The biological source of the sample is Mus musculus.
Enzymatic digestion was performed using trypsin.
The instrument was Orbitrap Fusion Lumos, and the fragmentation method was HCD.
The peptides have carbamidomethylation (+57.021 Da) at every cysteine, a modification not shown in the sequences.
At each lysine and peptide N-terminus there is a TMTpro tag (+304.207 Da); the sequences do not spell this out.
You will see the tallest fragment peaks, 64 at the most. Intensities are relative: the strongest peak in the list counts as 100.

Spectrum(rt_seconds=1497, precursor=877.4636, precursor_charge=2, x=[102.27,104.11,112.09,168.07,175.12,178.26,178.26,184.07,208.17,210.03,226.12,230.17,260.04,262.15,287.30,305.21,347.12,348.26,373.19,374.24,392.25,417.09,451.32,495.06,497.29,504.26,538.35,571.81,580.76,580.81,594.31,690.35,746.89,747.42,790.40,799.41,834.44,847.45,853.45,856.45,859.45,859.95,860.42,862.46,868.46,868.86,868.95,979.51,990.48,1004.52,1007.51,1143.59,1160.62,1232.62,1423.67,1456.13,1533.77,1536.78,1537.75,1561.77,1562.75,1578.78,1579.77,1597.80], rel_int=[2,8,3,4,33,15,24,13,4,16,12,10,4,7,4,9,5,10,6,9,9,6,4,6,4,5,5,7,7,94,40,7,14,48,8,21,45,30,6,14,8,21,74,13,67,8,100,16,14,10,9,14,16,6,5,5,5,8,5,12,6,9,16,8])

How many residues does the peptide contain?
Its length is 13 residues.

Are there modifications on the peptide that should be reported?
No, none.

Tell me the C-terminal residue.
Arginine, written R.

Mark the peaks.
175.12 y1, 262.15 y2, 747.42 y6, 1160.62 y10, 580.81 y10(2+), 392.25 b1, 594.31 b3, 1007.51 b7, 504.26 b7(2+), 1232.62 b9, 690.35 b10(2+), 746.89 b11(2+), 790.40 b12(2+), 1143.59 y10-NH3, 571.81 y10-H2O(2+), 990.48 b7-NH3, 979.51 a7, 868.46 precursor-H2O(2+), 868.95 precursor-NH3(2+), 226.12 int. PQ, 373.19 int. PQF, 112.09 imm. R-NH3, 305.21 intact tag

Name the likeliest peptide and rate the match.
#1 SSDGAREPQFISR | 99%